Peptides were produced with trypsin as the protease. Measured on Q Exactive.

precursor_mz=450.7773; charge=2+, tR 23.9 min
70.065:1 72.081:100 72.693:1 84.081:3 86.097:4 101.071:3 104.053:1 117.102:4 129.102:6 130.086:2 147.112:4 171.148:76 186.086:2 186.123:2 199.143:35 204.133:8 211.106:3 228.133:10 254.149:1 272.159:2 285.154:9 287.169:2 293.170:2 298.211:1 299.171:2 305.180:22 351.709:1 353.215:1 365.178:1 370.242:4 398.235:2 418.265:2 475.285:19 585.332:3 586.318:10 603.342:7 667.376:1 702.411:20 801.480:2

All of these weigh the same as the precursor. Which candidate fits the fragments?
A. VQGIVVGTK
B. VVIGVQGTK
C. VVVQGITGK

Which one? C, VVVQGITGK.

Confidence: 99%
Peaks accounted for:
- 72.081: imm. V
- 84.081: imm. K-NH3
- 86.097: imm. L/I
- 101.071: imm. Q
- 129.102: y1-H2O
- 130.086: y1-NH3
- 147.112: y1
- 171.148: a2
- 186.086: int QG
- 186.123: y2-H2O
- 199.143: b2
- 204.133: y2
- 228.133: int VQ
- 254.149: int GIT-H2O
- 272.159: int GIT
- 285.154: int VQG
- 287.169: y3-H2O
- 293.170: y6-H2O^2
- 298.211: b3
- 299.171: int QGI
- 305.180: y3
- 351.709: y7^2
- 398.235: int VQGI
- 418.265: y4
- 475.285: y5
- 585.332: y6-H2O
- 586.318: y6-NH3
- 603.342: y6
- 702.411: y7
- 801.480: y8